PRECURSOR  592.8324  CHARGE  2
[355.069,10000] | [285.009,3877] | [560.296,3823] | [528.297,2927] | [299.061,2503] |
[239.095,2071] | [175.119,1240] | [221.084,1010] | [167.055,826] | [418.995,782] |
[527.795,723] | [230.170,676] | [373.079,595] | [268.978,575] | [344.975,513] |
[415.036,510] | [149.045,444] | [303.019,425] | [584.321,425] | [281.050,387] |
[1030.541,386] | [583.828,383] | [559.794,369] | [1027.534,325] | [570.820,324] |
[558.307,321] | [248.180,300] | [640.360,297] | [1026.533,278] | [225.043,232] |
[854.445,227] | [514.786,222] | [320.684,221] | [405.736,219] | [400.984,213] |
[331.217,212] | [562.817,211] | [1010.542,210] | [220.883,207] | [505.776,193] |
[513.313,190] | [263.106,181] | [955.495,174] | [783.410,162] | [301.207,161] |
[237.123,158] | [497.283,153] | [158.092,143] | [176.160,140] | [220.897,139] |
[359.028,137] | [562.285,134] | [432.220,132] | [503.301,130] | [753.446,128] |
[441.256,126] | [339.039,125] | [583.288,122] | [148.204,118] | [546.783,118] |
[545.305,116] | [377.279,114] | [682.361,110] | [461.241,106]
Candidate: [TMT6plex]-TATHIGAER
Chance of being right: 90%
Next best: none found
Mods: a TMT 6/10/11-plex tag on the N-terminus
Backbone bonds with an ion: 8 of 8
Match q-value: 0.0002
Observed mass: 1183.650 Da
Order taken from the database: none
Labelled peaks: 158.09 = y1-NH3, 175.12 = y1, 230.17 = whole tag, 320.68 = b4^2, 331.22 = b1, 405.74 = b6^2, 432.22 = y4, 441.26 = b7^2, 503.30 = b3, 505.78 = b8^2, 545.31 = y5, 583.83 = precursor-H2O^2, 584.32 = precursor-NH3^2, 640.36 = b4, 682.36 = y6, 753.45 = b5, 783.41 = y7, 854.45 = y8, 1010.54 = b8

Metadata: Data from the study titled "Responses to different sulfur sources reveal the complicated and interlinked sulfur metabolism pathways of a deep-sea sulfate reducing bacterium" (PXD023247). The sample derives from Oceanidesulfovibrio marinus. The sample: run type: fraction series; strain: CS1; material: cells. Cleaved with trypsin. Mass spectrometer Q Exactive Plus, fragmentation HCD.